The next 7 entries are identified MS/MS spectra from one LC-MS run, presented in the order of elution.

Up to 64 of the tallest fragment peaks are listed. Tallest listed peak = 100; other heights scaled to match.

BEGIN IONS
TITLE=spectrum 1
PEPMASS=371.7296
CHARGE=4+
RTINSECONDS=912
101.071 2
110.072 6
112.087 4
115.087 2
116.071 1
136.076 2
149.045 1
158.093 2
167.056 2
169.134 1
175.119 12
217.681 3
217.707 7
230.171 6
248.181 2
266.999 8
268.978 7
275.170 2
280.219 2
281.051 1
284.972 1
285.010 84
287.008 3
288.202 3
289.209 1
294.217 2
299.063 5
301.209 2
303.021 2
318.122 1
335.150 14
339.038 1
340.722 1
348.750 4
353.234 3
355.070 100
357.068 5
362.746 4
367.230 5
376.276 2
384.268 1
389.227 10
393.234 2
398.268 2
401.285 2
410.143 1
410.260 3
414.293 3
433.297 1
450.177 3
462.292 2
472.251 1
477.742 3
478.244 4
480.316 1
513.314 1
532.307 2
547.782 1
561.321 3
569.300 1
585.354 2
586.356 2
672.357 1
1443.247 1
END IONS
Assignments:
- imm. Q, 101.071
- imm. H, 110.072
- imm. R-NH3, 112.087
- y1-NH3+, 158.093
- y1+, 175.119
- cleaved tag, 230.171
- y2+, 288.202
- b1++, 294.217
- b2++, 362.746
- p-H2O++++, 367.230
- y3-NH3+, 384.268
- b3++, 398.268
- y3+, 401.285
- b4++, 462.292
- y4+, 561.321
- y5-NH3+, 672.357
Call: (+229.16)-K(+229.16)HAQC(+57.02)LLR (confidence 0.90)
Residues whose order the peaks leave open: none

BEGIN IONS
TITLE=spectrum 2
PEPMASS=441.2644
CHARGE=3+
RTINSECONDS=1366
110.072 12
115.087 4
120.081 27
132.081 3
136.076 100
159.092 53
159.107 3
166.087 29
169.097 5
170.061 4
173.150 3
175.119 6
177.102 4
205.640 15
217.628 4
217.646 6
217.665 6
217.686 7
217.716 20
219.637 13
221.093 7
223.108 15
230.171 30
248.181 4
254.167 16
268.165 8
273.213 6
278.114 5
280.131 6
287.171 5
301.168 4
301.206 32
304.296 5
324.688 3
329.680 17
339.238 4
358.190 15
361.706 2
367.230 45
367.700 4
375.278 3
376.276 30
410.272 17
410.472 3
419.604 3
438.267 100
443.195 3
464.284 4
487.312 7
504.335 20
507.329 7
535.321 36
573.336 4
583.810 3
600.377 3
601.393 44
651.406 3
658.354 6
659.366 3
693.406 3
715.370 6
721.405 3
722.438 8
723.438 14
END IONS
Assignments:
- imm. H, 110.072
- imm. W, 159.092
- cleaved tag, 230.171
- b3++, 268.165
- a1+, 339.238
- b1+, 367.230
- y1+, 376.276
- b2+, 464.284
- y2-NH3+, 487.312
- y2+, 504.335
- a3+, 507.329
- b3+, 535.321
- y3+, 601.393
- a4+, 693.406
- b4+, 721.405
Call: (+229.16)-HPAWPQK(+229.16) (confidence 0.99)
Residues whose order the peaks leave open: none

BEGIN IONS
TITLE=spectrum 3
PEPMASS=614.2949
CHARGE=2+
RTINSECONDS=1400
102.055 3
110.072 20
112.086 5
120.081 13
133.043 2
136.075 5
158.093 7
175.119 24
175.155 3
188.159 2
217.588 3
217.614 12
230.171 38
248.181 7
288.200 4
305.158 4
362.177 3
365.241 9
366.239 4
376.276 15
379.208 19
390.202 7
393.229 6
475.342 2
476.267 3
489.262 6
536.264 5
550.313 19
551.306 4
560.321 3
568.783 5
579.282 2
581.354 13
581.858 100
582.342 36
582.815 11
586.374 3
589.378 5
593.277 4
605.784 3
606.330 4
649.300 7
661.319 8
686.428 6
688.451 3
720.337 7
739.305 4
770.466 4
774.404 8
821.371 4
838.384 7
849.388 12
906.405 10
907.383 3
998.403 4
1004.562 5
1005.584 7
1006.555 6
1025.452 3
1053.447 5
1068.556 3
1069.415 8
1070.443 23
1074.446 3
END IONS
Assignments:
- imm. E, 102.055
- imm. R-NH3, 112.086
- imm. F, 120.081
- imm. C(cam), 133.043
- y1-NH3+, 158.093
- y1+, 175.119
- cleaved tag, 230.171
- y2-NH3+, 305.158
- y3-NH3+, 362.177
- y3+, 379.208
- b1+, 390.202
- b2+, 489.262
- y5+, 579.282
- p-NH3++, 605.784
- b3+, 649.300
- b4+, 720.337
- y6+, 739.305
- y7-NH3+, 821.371
- y7+, 838.384
- b5+, 849.388
- b6+, 906.405
Call: (+229.16)-C(+57.02)VC(+57.02)AEGFR (confidence 0.99)
Residues whose order the peaks leave open: none

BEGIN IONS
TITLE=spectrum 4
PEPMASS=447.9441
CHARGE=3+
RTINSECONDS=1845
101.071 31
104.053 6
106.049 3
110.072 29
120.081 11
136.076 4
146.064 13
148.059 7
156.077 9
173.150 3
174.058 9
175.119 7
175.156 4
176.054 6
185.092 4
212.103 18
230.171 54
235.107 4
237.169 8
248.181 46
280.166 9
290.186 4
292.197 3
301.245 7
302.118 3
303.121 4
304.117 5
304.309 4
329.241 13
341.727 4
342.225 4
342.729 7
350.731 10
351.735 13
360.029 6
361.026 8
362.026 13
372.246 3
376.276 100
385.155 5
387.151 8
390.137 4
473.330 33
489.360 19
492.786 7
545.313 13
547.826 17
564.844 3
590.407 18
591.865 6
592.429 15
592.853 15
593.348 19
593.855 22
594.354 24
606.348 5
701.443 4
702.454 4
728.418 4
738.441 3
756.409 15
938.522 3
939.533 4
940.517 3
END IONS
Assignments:
- cleaved tag, 230.171
- y2++, 237.169
- y4++, 350.731
- y1+, 376.276
- y2+, 473.330
- b3+, 545.313
- a5+, 728.418
- b5+, 756.409
Call: (+229.16)-TVDPNIPK(+229.16) (confidence 0.95)
Residues whose order the peaks leave open: T1-D3

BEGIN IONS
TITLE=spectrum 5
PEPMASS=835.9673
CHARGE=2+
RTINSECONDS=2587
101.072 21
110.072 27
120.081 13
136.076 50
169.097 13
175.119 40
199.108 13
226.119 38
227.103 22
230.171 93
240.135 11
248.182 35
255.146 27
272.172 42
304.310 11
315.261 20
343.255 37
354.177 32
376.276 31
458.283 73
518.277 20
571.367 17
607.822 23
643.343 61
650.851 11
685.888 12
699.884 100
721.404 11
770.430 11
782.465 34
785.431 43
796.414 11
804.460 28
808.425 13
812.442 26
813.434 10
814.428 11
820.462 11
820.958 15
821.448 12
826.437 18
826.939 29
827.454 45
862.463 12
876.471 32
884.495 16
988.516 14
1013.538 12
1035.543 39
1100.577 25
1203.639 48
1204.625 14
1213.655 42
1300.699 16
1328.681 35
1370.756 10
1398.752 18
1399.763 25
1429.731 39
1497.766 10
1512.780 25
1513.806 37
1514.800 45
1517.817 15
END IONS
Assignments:
- imm. Q, 101.072
- y1+, 175.119
- cleaved tag, 230.171
- y2-NH3+, 255.146
- y2+, 272.172
- a1+, 315.261
- b1+, 343.255
- b2+, 458.283
- b3+, 571.367
- p-NH3++, 827.454
- y8+, 884.495
- b7+, 988.516
- y9+, 1013.538
- y10+, 1100.577
- y11+, 1213.655
- b10+, 1300.699
- y12+, 1328.681
- b11+, 1399.763
Call: (+229.16)-LDLSENSLQAVPR (confidence 0.99)
Residues whose order the peaks leave open: N6-S7, L8-A10

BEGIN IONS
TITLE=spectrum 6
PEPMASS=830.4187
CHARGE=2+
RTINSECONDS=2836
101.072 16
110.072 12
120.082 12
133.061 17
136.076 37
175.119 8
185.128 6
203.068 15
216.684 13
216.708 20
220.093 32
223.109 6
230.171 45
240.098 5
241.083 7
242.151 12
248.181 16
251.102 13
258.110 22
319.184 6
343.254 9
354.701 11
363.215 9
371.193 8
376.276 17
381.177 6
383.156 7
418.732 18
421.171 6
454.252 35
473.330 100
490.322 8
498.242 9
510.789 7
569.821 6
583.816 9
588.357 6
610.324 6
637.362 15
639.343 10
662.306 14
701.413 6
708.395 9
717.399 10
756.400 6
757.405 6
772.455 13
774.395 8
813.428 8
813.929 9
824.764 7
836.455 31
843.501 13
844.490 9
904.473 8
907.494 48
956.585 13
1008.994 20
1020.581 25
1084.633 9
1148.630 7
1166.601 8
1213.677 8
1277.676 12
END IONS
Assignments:
- imm. Q, 101.072
- imm. F, 120.082
- y1+, 133.061
- imm. Y, 136.076
- y2-NH3+, 203.068
- y2+, 220.093
- cleaved tag, 230.171
- b1+, 343.254
- int. LQE, 371.193
- y3+, 383.156
- int. QEY, 421.171
- b2+, 490.322
- b3+, 637.362
- b4+, 708.395
- b5-CH4SO+, 772.455
- b5+, 836.455
- b6+, 907.494
- b7+, 1020.581
- b8-CH4SO+, 1084.633
- b8+, 1148.630
- b9-CH4SO+, 1213.677
- b9+, 1277.676
Call: (+229.16)-LFM(+15.99)AQALQEYSN (confidence 0.99)
Residues whose order the peaks leave open: none

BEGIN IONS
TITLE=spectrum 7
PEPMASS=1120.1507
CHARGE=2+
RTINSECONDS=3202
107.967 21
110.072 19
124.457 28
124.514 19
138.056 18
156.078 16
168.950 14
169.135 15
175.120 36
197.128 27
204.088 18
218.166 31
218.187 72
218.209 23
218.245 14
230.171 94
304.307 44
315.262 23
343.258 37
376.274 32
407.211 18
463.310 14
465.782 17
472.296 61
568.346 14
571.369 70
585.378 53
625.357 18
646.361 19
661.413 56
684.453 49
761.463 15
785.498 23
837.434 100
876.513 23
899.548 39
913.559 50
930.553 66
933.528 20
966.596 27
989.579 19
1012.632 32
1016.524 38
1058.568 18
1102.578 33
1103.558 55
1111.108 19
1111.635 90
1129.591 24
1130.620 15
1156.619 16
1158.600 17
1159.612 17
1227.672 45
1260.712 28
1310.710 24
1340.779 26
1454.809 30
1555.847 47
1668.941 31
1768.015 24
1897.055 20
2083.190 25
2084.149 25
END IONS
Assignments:
- y1+, 175.120
- cleaved tag, 230.171
- a1+, 315.262
- b1+, 343.258
- b2+, 472.296
- y5-NH3+, 568.346
- b3+, 571.369
- y5+, 585.378
- b4+, 684.453
- b5+, 785.498
- b6+, 899.548
- y8+, 913.559
- b7+, 1012.632
- p-NH3++, 1111.635
- y10+, 1156.619
- y11+, 1227.672
- y12+, 1340.779
- y13+, 1454.809
- y14+, 1555.847
- y15+, 1668.941
- y16+, 1768.015
- y17+, 1897.055
Call: (+229.16)-LEVLTNLANETNIPTVLR (confidence 0.99)
Residues whose order the peaks leave open: N9-E10, T11-I13, P14-L17

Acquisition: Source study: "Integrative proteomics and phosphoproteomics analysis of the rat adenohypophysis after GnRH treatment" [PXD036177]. The sample comes from Rattus norvegicus. Sample conditions: material: adenohypophysis; multiplexed conditions: negative control and GnRH (gonadorelin) treated. The proteins had been digested by trypsin. Acquired on Q Exactive HF with HCD.